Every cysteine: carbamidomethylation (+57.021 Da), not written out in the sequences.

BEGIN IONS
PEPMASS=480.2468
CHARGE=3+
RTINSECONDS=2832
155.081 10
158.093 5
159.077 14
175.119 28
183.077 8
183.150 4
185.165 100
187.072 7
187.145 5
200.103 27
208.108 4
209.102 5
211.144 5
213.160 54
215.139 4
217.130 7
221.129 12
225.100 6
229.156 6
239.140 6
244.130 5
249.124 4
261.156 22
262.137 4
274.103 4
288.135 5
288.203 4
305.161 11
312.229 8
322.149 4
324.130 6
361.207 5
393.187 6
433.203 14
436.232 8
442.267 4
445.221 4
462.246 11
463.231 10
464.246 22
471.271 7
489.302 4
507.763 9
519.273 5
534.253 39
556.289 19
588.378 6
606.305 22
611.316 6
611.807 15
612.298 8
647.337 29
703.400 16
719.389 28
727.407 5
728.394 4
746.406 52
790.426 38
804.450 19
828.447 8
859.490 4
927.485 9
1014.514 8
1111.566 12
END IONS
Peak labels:
mz,ion
175.119,y1 +R
519.273,y4 +CLA
606.305,y5 +S
719.389,y6 +L
790.426,y7 +A
927.485,y8 +H
464.246,y8^2
1014.514,y9 +S
507.763,y9^2
1111.566,y10 +P
556.289,y10^2
200.103,b3 +GAA
158.093,y1-NH3
611.316,y11-H2O^2
611.807,y11-NH3^2
393.187,internal PSHA
Candidate: GAAQPSHALSCLAR 99%
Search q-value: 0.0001
Observed mass: 1437.719 Da
Order taken from the database: G1-A3, C11-A13
Apparently also in the isolation window: VIVITGDNK [z=2] - b2 213.160, y2 261.156, b3 312.229, y4 433.203, y5 534.253, y6 647.337, y7 746.406, y8 859.490

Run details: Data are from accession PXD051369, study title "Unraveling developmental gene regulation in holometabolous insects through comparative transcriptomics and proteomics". Sample source (organism): Bombyx mori. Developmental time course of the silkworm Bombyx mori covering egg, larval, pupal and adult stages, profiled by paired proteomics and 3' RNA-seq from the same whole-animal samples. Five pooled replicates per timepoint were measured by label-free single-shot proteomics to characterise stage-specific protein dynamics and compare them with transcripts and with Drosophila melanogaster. Conditions of this sample: material: whole animal; time: pupa, day 3 post-pupation; stage: pupa. Cleavage enzyme: trypsin. Mass spectrometer: Orbitrap Exploris 480. Fragmentation method: HCD.